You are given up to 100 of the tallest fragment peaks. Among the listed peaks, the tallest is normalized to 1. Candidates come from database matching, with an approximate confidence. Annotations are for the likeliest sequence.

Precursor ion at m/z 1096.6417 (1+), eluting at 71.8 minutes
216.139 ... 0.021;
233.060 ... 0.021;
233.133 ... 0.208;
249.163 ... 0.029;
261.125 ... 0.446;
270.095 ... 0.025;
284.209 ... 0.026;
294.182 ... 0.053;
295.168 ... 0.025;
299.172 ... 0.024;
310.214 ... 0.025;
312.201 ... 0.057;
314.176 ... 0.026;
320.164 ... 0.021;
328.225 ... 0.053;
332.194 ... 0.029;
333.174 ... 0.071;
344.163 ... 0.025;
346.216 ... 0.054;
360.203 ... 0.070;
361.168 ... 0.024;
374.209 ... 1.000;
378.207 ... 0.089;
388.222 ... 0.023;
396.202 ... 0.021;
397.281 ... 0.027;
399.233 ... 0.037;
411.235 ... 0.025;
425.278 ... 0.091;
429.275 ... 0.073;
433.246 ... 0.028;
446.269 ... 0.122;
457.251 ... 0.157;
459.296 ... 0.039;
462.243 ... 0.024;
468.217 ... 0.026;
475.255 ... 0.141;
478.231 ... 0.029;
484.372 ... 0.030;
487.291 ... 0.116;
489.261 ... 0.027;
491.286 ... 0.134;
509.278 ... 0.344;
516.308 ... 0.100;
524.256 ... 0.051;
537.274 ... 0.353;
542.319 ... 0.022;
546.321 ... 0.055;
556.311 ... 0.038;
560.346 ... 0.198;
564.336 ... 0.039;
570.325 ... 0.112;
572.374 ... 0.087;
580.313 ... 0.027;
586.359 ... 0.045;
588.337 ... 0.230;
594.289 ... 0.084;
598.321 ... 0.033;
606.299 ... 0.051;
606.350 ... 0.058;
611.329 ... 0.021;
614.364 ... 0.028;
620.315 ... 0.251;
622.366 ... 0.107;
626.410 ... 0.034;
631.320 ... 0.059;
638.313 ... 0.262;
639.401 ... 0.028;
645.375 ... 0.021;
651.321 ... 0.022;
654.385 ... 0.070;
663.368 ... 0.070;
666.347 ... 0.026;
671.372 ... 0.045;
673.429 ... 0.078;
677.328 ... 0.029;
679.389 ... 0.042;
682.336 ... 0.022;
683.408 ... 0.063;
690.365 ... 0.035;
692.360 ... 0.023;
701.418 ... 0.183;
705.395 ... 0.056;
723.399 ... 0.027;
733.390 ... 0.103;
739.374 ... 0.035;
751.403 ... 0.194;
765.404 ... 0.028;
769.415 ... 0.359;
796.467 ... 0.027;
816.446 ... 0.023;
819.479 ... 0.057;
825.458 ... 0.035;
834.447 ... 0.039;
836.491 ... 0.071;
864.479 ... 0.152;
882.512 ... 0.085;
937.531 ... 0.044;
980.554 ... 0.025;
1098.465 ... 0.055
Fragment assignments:
328.225: b3
374.209: internal LPY
378.207: y3-H2O
396.202: y3
397.281: a4
425.278: b4
487.291: internal LLPY
491.286: y4-H2O
509.278: y4
537.274: internal PYLY
560.346: a5
570.325: b5-H2O
588.337: b5
638.313: internal PYLYT
673.429: a6
683.408: b6-H2O
701.418: b6
751.403: y6-H2O
769.415: y6
836.491: a7
864.479: b7
882.512: y7
Leading candidate: TLLPYLYTL (prob. 90%) or LTPYLIYIT (prob. 5%)
Monoisotopic mass: 1095.6216 Da
Precursor error: +11.7 ppm
Residues whose order the peaks leave open: T1-L2, T8-L9

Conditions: Species: Homo sapiens. Conditions of this sample: material: pancreatic islets; clinical group: non-diabetic donor; treatment: none (untreated); extract: HLA class I-bound peptides (W6/32 immunoprecipitation). Take into account that no protease digestion was applied to these peptides. Acquisition was done on timsTOF SCP.